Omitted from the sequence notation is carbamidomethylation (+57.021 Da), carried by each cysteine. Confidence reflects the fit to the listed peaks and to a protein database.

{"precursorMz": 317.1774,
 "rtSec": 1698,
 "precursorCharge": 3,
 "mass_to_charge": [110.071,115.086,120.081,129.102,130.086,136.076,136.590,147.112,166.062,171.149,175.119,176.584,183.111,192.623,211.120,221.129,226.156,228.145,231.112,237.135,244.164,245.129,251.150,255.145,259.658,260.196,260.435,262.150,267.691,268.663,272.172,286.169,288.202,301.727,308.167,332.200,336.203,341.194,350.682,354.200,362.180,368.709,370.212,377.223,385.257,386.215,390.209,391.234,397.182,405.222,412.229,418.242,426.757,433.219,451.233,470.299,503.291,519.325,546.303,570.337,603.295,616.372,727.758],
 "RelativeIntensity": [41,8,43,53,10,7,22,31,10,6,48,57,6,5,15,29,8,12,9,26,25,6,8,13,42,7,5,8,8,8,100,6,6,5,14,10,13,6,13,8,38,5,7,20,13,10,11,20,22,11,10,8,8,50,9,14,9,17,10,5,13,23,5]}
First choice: ELHALNPR (99%)
Share of listed intensity explained: 32%
Observed mass: 948.510 Da
Assigned peaks: {"110.071": "H immonium", "136.590": "y2 2+", "175.119": "y1", "255.145": "y2-NH3", "272.172": "y2", "354.200": "y6 2+", "362.180": "b3-H2O", "386.215": "y3", "433.219": "b4-H2O", "451.233": "b4", "546.303": "b5-H2O", "570.337": "y5"}

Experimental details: organism=Cricetulus griseus. Protease: trypsin. Spectra were acquired by HCD fragmentation; the instrument was Orbitrap Eclipse.